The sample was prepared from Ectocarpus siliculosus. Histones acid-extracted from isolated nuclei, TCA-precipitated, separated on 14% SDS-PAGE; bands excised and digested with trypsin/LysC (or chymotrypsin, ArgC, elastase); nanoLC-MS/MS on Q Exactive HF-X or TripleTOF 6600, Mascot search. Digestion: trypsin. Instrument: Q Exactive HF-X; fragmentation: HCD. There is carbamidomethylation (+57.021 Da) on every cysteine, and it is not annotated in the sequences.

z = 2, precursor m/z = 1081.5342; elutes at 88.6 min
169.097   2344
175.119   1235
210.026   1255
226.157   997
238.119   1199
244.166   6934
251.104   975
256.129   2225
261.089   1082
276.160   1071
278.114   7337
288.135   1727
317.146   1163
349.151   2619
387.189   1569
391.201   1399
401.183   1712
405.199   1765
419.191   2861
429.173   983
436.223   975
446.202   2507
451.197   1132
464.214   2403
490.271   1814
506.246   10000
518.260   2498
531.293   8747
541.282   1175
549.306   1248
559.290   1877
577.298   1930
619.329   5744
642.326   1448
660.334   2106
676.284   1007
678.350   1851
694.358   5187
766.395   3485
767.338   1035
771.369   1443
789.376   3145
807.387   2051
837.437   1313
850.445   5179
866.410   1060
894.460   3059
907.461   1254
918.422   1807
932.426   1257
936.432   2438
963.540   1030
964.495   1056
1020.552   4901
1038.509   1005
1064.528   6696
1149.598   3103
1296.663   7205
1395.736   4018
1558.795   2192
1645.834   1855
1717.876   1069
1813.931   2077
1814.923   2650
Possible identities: {"YNAPASYVFEGIGVYPW(+3.99)PK": 0.90}
PTMs: oxidation to kynurenine on W17
Formula: C105H144N22O28
Calculated mass: 2161.0520 Da
Matched intensity: 54%
From protein: Uncharacterized protein (Esi_0103_0021, D8LCE7)
Position in protein: 63-81
Order not shown by the fragments: Y1-N2, G13-V14, P16-W17, P18-K19
Labelled peaks: 169.10 AP internal; 226.16 y2-H2O; 238.12 PAS-H2O internal; 244.17 y2; 251.10 SY internal; 256.13 PAS internal; 261.09 b2-NH3; 278.11 b2; 288.14 PW(+3.99) internal; 349.15 b3; 419.19 PASY internal; 429.17 b4-NH3; 446.20 b4; 451.20 YPW(+3.99) internal; 518.26 PASYV internal; 531.29 y4; 694.36 y5; 767.34 b7; 850.45 y7; 866.41 b8; 907.46 y16 2+; 963.54 y8; 1020.55 y9; 1149.60 y10; 1296.66 y11; 1395.74 y12; 1558.80 y13; 1645.83 y14; 1813.93 y16; 1814.92 y16 13C